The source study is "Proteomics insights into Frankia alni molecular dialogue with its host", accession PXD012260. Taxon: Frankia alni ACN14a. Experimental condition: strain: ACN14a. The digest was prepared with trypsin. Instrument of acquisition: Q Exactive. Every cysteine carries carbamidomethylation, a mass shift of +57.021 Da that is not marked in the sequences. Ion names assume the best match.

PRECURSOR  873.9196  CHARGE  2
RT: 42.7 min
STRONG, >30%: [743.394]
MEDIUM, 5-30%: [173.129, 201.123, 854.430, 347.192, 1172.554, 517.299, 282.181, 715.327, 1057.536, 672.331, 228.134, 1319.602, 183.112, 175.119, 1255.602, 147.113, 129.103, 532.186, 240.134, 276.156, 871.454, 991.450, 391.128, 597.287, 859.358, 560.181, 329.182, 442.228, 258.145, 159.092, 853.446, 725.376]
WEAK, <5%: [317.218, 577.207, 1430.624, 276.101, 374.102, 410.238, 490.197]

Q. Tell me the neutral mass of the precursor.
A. Result 1745.825 Da; calc: (m/z − 1.00728) × 2.

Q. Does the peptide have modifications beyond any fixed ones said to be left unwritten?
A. The answer is yes: oxidation on M5.

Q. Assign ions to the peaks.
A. [(147.113, "y1 +K"), (276.156, "y2 +E"), (347.192, "y3 +A"), (517.299, "y5 +GL"), (743.394, "y7 +PE"), (871.454, "y8 +Q"), (1057.536, "y9 +W"), (1172.554, "y10 +D"), (1319.602, "y11 +M[Oxidation]"), (201.123, "b2 +VT"), (129.103, "y1-H2O"), (258.145, "y2-H2O"), (329.182, "y3-H2O"), (725.376, "y7-H2O"), (853.446, "y8-H2O"), (854.430, "y8-NH3"), (1255.602, "y11-CH4SO"), (1430.624, "y12-NH3"), (715.327, "y12-H2O++"), (183.112, "b2-H2O"), (282.181, "b3-H2O"), (410.238, "b4-H2O"), (859.358, "b7-NH3"), (173.129, "a2"), (228.134, "internal-VQ"), (276.101, "internal-QM[Oxidation]"), (391.128, "internal-QM[Oxidation]D"), (490.197, "internal-VQM[Oxidation]D"), (577.207, "internal-QM[Oxidation]DW"), (597.287, "internal-PEGLAE"), (159.092, "imm W")]

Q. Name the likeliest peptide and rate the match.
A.
* VTVQM[Oxidation]DWQPEGLAEK, high

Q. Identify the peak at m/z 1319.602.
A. m/z 1319.602 is due to y11, that is, the last 11 residues (MDWQPEGLAEK), charge 1+.